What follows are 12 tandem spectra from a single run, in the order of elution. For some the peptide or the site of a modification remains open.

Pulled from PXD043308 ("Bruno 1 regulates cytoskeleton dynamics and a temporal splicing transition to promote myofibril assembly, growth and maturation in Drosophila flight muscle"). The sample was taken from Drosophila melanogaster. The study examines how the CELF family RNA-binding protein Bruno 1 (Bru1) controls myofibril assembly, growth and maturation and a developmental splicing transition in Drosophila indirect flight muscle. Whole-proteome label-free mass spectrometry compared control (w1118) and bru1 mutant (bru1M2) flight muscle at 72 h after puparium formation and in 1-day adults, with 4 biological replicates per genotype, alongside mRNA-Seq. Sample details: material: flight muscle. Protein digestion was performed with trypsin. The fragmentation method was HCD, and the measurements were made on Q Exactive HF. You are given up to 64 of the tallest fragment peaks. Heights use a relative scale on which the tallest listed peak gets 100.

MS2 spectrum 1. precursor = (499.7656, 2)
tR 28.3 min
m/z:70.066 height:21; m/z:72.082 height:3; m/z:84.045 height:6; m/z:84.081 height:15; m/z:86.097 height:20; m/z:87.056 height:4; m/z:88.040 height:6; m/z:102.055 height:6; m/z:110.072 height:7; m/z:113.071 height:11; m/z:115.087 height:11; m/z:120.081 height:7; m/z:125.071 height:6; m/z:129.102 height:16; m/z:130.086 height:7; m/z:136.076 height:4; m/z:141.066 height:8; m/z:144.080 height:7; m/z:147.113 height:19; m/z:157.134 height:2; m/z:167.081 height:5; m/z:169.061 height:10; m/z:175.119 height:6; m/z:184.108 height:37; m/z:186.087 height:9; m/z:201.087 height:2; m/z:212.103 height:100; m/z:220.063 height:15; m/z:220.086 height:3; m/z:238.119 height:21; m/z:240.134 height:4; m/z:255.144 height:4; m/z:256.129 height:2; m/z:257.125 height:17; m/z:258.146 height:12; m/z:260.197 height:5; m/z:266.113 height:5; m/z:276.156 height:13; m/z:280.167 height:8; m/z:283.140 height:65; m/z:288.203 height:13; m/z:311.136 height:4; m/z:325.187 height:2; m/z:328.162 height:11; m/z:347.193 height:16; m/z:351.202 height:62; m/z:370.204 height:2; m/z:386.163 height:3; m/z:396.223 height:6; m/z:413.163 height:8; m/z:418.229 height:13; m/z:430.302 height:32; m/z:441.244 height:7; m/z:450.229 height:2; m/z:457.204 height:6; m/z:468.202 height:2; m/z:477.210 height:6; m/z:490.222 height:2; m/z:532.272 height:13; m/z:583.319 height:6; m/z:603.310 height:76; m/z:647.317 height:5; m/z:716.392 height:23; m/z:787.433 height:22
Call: (+26)-ANAIANAAEK [strong, 85%]; none of these [very weak, 15%]
Modifications: an acetaldehyde adduct on the N-terminus
Share of listed intensity explained: 64%
Observed mass: 997.517 Da
Marked peaks: a1 (70.066), E-H2O immonium (84.045), K-NH3 immonium (84.081), L/I immonium (86.097), N immonium (87.056), E immonium (102.055), y1-H2O (129.102), y1-NH3 (130.086), y1 (147.113), a2 (184.108), NA internal (186.087), AE internal (201.087), b2 (212.103), a3 (255.144), ANA internal (257.125), y2-H2O (258.146), b3-NH3 (266.113), y2 (276.156), b3 (283.140), ANAA internal (328.162), y3 (347.193), b4 (396.223), y4 (418.229), b5-NH3 (450.229), y5 (532.272), y6 (603.310), y7 (716.392), y8 (787.433)

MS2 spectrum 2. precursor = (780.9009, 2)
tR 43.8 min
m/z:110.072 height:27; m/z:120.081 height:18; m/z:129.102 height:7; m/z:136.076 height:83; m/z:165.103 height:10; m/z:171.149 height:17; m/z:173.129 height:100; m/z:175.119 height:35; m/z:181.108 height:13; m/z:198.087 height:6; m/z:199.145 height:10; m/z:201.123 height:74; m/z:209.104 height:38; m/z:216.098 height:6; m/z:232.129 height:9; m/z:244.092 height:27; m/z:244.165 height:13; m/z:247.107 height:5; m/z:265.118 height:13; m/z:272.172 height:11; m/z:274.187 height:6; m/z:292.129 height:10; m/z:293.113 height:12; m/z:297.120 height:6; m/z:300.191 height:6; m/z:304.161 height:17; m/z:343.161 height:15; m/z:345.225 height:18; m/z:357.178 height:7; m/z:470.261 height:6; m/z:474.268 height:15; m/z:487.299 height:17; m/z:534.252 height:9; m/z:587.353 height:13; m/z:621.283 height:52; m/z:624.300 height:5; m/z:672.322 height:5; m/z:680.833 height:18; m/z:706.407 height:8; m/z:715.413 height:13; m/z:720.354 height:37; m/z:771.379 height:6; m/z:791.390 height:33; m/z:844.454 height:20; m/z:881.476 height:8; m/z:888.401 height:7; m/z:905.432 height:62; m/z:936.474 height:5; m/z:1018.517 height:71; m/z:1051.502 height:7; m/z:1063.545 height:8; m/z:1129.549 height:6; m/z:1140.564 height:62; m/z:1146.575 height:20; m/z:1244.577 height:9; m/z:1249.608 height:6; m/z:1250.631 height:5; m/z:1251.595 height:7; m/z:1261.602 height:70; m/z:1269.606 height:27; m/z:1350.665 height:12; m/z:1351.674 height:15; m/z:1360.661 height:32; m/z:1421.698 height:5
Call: TVVN(deam)QLNAVSTEER [very strong, 98%]
Modifications: deamidation on N4
Share of listed intensity explained: 56%
Protein match: AT02348p (UQCR-C2, Q9VV75)
Observed mass: 1559.787 Da
Marked peaks: VV-CO internal (171.149), a2 (173.129), y1 (175.119), VV internal (199.145), b2 (201.123), N(deam)Q-CO internal (216.098), N(deam)Q internal (244.092), b3 (300.191), y2 (304.161), VN(deam)Q internal (343.161), N(deam)QL internal (357.178), y4 (534.252), y5 (621.283), y12-NH3++ (672.322), y12++ (680.833), y6 (720.354), y7 (791.390), y8-NH3 (888.401), y8 (905.432), y9 (1018.517), y10-NH3 (1129.549), y10 (1146.575), y11-NH3 (1244.577), y11 (1261.602), y12 (1360.661)

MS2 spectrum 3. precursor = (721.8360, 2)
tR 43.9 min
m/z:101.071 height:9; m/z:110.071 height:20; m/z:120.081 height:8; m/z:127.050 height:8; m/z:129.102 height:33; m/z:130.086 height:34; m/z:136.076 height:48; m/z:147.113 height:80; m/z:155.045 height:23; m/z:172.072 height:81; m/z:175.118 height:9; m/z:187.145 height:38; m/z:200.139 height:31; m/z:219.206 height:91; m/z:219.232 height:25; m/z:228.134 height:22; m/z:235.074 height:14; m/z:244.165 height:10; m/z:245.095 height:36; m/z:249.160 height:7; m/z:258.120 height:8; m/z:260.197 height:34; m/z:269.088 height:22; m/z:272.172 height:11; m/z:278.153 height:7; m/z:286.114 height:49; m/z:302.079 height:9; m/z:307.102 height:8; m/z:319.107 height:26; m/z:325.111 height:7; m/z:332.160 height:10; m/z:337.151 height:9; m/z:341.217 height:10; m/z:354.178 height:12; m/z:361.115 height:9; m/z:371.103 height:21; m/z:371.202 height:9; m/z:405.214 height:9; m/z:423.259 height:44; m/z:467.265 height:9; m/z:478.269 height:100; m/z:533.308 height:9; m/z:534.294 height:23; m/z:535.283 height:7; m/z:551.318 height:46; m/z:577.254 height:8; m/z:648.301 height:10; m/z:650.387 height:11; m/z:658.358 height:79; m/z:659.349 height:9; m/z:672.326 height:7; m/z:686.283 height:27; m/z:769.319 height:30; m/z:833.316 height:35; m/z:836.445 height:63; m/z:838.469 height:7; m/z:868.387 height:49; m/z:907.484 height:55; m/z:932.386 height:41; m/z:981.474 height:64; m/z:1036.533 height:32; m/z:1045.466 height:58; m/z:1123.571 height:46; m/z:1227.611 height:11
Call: GNM(ox)SEADAVQYIK isolated at M+1 [very strong, 99%]
Modifications: oxidation on M3
Share of listed intensity explained: 40%
Observed mass: 1441.657 Da (M+1 peak)
Marked peaks: Q immonium (101.071), y1-H2O (129.102), y1-NH3 (130.086), Y immonium (136.076), y1 (147.113), b2-NH3 (155.045), b2 (172.072), y2 (260.197), b3-NH3 (302.079), b3 (319.107), QYI internal (405.214), y3 (423.259), y4-H2O (533.308), y4-NH3 (534.294), y4 (551.318), y5 (650.387), y7 (836.445), y8 (907.484), y9 (1036.533), y10 (1123.571)

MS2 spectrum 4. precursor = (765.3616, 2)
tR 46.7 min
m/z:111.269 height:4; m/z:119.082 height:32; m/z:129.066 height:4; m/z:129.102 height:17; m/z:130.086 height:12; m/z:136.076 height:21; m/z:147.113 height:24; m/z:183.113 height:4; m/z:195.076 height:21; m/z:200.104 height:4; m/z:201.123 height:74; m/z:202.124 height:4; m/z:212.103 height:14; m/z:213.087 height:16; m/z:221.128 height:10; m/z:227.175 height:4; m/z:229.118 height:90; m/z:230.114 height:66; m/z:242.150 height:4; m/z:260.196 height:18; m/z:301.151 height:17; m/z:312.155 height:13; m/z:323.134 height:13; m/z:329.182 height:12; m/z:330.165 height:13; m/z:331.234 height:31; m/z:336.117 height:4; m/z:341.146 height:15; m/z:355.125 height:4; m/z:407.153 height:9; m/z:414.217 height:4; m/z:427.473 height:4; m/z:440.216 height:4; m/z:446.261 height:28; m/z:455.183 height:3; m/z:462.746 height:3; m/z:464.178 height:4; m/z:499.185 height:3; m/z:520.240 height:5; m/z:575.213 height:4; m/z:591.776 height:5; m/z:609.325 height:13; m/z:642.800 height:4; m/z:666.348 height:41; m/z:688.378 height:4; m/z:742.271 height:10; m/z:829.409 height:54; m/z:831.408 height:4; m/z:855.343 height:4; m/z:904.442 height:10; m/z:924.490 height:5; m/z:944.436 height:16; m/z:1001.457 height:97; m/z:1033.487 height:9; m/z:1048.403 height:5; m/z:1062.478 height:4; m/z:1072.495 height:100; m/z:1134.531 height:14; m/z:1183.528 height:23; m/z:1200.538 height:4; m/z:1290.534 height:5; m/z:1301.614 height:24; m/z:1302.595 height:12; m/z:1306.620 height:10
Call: VETQAGDYGYDALK [moderate, 75%]; none of these [very weak, 25%]
Observed mass: 1528.709 Da
Marked peaks: AG internal (129.066), y1-H2O (129.102), y1-NH3 (130.086), Y immonium (136.076), y1 (147.113), QA internal (200.104), a2 (201.123), a2 isotope (202.124), TQ-H2O internal (212.103), b2 (229.118), TQ internal (230.114), y2 (260.196), TQA internal (301.151), b3-H2O (312.155), b3 (330.165), y3 (331.234), GDY internal (336.117), AGDY internal (407.153), b4-H2O (440.216), y4 (446.261), DYGY internal (499.185), y11-H2O++ (591.776), y5 (609.325), y6 (666.348), y7 (829.409), y8 (944.436), y9 (1001.457), y10 (1072.495), y11-NH3 (1183.528)

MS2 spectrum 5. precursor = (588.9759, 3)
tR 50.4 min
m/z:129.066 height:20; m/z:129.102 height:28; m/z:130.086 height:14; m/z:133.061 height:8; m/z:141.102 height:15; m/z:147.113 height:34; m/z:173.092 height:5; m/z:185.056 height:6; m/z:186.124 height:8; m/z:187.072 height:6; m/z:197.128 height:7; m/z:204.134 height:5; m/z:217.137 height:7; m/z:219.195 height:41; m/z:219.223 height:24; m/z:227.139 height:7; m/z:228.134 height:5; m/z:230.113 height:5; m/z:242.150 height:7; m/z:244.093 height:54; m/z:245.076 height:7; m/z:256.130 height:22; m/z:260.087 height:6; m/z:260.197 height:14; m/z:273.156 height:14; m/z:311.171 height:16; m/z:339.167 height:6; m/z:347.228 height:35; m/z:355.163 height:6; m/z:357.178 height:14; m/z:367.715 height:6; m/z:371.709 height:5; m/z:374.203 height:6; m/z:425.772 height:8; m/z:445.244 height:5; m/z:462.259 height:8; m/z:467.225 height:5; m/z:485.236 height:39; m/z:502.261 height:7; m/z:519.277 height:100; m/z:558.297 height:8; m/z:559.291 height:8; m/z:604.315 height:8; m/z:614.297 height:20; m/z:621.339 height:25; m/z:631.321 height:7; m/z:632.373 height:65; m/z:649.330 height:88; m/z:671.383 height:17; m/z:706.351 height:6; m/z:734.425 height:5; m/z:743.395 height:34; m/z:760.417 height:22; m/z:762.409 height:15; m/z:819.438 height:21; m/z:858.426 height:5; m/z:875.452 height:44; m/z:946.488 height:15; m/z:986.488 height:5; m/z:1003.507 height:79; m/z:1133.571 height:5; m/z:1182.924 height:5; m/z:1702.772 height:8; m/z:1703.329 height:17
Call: SK(cam)TAGFIGADQLGDSLK [moderate, 65%]; (cam)-SKTAGFIGADQLGDSLK [very weak, 10%]; none of these [very weak, 25%]
Too few site-determining ions to place the modification firmly.
Observed mass: 1763.906 Da
Marked peaks under the best match: AG internal (129.066), y1-H2O (129.102), y1-NH3 (130.086), y1 (147.113), TA internal (173.092), AD internal (187.072), TAG internal (230.113), QL internal (242.150), DQ internal (244.093), b2-NH3 (256.130), GDS internal (260.087), y2 (260.197), b2 (273.156), y3 (347.228), b3-NH3 (357.178), y7-H2O++ (371.709), b3 (374.203), b4 (445.244), y4 (462.259), b5-NH3 (485.236), b5 (502.261), y5 (519.277), a6 (621.339), b6-H2O (631.321), y6 (632.373), b6 (649.330), a7 (734.425), y7-NH3 (743.395), y7 (760.417), b7 (762.409), b8 (819.438), y8-NH3 (858.426), y8 (875.452), y9 (946.488), y10-NH3 (986.488), y10 (1003.507), b11 (1133.571)

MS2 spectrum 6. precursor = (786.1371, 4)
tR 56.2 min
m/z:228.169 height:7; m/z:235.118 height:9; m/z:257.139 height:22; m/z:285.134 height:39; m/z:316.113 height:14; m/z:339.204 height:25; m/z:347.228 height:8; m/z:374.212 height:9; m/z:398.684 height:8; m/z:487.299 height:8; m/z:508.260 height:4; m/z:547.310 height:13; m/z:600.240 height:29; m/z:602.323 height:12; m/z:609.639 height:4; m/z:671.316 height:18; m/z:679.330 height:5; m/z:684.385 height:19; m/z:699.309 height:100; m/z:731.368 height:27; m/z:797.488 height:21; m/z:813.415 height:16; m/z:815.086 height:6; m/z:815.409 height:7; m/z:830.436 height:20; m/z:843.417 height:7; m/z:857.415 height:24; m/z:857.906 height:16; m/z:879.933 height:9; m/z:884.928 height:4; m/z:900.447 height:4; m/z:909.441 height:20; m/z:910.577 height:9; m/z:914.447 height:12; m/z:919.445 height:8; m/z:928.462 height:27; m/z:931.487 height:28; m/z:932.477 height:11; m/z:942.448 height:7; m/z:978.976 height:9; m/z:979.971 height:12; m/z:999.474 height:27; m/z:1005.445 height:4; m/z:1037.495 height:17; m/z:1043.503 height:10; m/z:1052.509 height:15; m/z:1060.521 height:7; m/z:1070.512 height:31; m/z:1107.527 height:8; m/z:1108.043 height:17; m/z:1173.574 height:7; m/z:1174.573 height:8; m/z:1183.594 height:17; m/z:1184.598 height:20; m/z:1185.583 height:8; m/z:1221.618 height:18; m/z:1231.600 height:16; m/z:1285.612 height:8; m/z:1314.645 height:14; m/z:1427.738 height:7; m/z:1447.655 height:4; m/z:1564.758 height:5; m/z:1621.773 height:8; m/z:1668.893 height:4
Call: HFGEEVPLQFTPHGHLMLAGEEHAESLK isolated at M+1 [very strong, 98%]
Modifications: none
Share of listed intensity explained: 67%
Protein match: FAD-dependent oxidoreductase domain-containing protein 1 homolog (l(2)37Bb, Q9VJ10)
Observed mass: 3140.519 Da (M+1 peak)
Marked peaks: PH internal (235.118), a2 (257.139), b2 (285.134), GEE internal (316.113), PLQ internal (339.204), y3 (347.228), b7++ (398.684), y5 (547.310), b5 (600.240), b16+++ (609.639), a6 (671.316), b6 (699.309), y7 (813.415), b15++ (857.415), y16++ (879.933), b8 (909.441), y17-H2O++ (919.445), y17++ (928.462), y8 (942.448), y18++ (978.976), y9 (999.474), b9 (1037.495), y19-H2O++ (1043.503), y19++ (1052.509), y10 (1070.512), y20-H2O++ (1107.527), y20-NH3++ (1108.043), y11 (1183.594), y11 isotope (1184.598), y22++ (1221.618), b11 (1285.612), y12 (1314.645), y13 (1427.738), y14 (1564.758), y15 (1621.773)

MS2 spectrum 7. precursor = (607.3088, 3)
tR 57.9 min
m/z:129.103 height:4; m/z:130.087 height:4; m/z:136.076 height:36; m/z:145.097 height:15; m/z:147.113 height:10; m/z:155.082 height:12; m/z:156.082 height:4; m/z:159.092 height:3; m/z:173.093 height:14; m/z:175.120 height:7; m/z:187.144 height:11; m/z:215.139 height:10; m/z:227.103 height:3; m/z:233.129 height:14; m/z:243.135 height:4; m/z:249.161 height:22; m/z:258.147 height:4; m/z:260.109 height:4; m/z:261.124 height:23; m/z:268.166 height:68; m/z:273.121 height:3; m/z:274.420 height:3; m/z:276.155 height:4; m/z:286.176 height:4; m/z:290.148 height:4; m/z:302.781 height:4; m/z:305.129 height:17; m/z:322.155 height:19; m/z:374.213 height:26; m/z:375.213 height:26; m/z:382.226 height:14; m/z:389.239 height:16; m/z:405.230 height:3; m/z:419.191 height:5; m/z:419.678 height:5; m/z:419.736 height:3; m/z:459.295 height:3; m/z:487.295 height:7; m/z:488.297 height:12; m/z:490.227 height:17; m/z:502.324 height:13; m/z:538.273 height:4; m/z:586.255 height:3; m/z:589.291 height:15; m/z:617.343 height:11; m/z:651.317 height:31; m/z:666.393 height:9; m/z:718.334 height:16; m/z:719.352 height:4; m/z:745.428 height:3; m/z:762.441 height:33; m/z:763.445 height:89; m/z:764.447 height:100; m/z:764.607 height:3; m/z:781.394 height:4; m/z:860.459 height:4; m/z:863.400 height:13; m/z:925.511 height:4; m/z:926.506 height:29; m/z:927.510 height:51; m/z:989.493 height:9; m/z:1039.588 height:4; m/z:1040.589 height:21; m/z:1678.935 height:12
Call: KLAFVE(cam)DELEVAEDR [very weak, 25%]; K(cam)LAFVEDELEVAEDR [very weak, 5%]; none of these [moderate, 70%]
Too few site-determining ions to place the modification firmly.
Observed mass: 1818.905 Da
Marked peaks under the best match: y1 (175.120), y2-NH3 (273.121), y2 (290.148), y3 (419.191), y4 (490.227), y5 (589.291), y6 (718.334), b6 (745.428), b7 (860.459), b8 (989.493)

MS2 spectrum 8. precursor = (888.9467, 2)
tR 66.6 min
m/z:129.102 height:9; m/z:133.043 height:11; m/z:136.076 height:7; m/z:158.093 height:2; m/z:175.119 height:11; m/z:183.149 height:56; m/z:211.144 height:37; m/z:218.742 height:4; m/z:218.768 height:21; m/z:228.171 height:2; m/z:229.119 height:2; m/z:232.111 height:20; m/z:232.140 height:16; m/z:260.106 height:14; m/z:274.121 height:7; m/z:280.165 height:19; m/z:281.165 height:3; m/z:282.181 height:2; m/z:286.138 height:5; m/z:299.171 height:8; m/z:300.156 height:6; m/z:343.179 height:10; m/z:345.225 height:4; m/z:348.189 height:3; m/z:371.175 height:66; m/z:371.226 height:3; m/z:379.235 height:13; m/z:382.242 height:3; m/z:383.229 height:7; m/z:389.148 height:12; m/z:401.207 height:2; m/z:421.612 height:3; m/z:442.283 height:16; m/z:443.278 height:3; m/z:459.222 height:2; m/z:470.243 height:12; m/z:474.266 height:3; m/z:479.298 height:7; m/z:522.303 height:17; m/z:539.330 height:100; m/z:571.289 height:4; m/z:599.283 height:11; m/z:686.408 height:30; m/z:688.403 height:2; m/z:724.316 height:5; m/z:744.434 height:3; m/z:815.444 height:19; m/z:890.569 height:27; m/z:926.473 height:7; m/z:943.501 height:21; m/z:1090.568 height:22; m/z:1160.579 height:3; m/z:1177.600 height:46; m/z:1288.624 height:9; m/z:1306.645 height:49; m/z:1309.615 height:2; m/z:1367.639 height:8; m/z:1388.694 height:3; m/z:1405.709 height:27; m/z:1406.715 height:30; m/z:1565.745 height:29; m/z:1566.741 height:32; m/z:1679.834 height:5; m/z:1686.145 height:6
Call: not identified
Observed mass: 1775.879 Da

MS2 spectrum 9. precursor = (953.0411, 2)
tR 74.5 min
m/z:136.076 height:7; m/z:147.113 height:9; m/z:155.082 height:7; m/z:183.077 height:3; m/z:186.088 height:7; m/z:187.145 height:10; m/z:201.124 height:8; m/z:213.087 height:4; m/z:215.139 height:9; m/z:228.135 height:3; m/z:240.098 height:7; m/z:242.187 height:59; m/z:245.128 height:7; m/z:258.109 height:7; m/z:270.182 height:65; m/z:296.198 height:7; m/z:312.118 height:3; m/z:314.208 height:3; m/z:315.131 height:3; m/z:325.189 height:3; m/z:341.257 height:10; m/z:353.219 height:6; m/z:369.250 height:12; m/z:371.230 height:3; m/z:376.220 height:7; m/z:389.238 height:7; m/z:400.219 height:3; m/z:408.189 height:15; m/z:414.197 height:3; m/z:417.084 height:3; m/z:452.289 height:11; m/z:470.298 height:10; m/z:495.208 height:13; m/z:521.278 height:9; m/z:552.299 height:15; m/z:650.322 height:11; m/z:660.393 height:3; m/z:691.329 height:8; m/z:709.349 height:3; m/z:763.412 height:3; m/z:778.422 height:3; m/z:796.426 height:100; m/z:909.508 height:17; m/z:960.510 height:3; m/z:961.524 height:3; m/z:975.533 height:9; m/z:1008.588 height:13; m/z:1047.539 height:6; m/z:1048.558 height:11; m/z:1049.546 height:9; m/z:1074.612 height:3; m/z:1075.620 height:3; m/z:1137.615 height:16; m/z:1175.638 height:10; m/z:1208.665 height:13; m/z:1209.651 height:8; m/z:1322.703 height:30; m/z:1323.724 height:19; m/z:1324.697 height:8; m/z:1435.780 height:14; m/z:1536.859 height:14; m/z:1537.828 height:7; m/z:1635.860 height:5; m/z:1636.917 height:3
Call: K(fo)LVTLNAEVIPFYLEK [strong, 90%]
Modifications: formylation on K1
Share of listed intensity explained: 72%
Protein match: Glutathione S-transferase S1 (GstS1, P41043)
Observed mass: 1904.068 Da
Marked peaks: Y immonium (136.076), y1 (147.113), NA internal (186.088), TL-CO internal (187.145), VT internal (201.124), TL internal (215.139), LN internal (228.135), a2 (242.187), PF internal (245.128), b2 (270.182), LVT-H2O internal (296.198), LVT internal (314.208), NAE internal (315.131), a3 (341.257), b3 (369.250), y3-H2O (371.230), y3 (389.238), TLNA internal (400.219), PFY internal (408.189), NAEV internal (414.197), b4-H2O (452.289), b4 (470.298), IPFY internal (521.278), y4 (552.299), PFYLE internal (650.322), y6-H2O (778.422), y6 (796.426), y7 (909.508), y8 (1008.588), y9 (1137.615), y10 (1208.665), y11 (1322.703), y12 (1435.780)

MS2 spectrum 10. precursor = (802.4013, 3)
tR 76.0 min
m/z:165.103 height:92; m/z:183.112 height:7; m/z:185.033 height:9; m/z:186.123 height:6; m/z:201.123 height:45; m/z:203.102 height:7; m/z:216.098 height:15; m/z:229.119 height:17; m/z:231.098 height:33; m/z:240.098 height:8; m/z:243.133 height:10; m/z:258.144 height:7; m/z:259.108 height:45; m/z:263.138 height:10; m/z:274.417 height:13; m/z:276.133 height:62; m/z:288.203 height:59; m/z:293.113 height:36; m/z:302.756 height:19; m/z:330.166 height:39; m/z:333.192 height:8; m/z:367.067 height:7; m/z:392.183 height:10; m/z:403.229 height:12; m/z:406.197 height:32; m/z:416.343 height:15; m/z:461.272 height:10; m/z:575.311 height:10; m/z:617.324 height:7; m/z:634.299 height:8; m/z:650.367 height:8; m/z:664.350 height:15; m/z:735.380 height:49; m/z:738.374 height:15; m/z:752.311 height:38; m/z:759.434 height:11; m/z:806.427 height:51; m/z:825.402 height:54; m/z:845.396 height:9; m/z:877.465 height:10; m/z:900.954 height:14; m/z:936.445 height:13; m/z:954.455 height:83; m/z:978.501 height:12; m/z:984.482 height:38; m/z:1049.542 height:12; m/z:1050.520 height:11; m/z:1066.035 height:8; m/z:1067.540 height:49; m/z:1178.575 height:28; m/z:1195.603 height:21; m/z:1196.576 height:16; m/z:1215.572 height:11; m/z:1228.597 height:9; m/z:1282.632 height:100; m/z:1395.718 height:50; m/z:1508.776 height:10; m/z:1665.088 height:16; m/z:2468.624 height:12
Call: FQTEVYELLSQIESYNK(cam)EK [moderate, 70%]; none of these [very weak, 30%]
Observed mass: 2404.182 Da
Marked peaks: LS-H2O internal (183.112), LS internal (201.123), TE-CO internal (203.102), SQ internal (216.098), EV internal (229.119), TE internal (231.098), EL internal (243.133), y2-H2O (258.144), b2-NH3 (259.108), VY internal (263.138), b2 (276.133), YE internal (293.113), TEV internal (330.166), EVY internal (392.183), YEL internal (406.197), y3 (461.272), y4 (575.311), y5 (738.374), y6 (825.402), y14++ (900.954), y7-H2O (936.445), y7 (954.455), y8-H2O (1049.542), y8-NH3 (1050.520), y8 (1067.540), y9-NH3 (1178.575), y9 (1195.603), y10 (1282.632), y11 (1395.718), y12 (1508.776)

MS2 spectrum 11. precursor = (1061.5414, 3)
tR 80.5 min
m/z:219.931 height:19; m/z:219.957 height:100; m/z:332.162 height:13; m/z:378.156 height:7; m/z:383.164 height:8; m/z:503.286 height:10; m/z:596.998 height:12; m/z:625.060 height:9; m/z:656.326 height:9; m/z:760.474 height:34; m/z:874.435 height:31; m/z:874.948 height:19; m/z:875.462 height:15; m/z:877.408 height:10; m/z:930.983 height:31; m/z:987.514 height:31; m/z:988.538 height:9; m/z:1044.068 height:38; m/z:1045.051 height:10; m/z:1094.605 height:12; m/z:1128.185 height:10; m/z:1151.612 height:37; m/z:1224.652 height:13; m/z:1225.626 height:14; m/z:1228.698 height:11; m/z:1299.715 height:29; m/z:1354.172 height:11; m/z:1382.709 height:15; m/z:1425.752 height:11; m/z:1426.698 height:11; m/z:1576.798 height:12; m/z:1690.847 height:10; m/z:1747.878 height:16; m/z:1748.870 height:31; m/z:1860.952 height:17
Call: SLMSGEEFDVLIIGGGATGAGC(cam)ALDSVTRGLK isolated at M+1 [strong, 90%]
Modifications: carbamidomethylation on C22
Share of listed intensity explained: 41%
Protein match: Glycerol-3-phosphate dehydrogenase (Gpo1, Q7K569)
Observed mass: 3181.602 Da (M+1 peak)
Marked peaks: b3 (332.162), y7 (760.474), y19++ (874.435), y20++ (930.983), y21++ (987.514), y22++ (1044.068), y25++ (1224.652), y16 (1576.798), y18 (1690.847), y19 (1747.878), y19 isotope (1748.870), y20 (1860.952)

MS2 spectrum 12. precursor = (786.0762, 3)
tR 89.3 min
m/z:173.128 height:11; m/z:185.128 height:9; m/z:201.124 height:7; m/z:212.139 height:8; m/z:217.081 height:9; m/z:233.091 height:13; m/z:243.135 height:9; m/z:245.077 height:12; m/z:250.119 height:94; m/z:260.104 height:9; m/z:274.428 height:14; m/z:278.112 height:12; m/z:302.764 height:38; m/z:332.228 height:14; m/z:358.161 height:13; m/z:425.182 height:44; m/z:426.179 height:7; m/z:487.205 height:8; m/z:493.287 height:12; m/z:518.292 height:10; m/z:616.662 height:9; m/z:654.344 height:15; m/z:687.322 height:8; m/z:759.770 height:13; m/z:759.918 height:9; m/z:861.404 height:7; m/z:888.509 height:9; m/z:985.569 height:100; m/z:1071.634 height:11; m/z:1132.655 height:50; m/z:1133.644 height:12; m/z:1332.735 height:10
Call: NYFIDEIESIFPGLSLADK(cam)K [very weak, 35%]; none of these [moderate, 65%]
Observed mass: 2355.207 Da
Marked peaks: SI-CO internal (173.128), LA internal (185.128), SI internal (201.124), ES internal (217.081), EI internal (243.135), DE internal (245.077), a2 (250.119), b2-H2O (260.104), b2 (278.112), y2 (332.228), IDE internal (358.161), b3 (425.182), DEIE internal (487.205), y9++ (493.287), y4 (518.292), y8 (888.509), y9 (985.569), y12 (1332.735)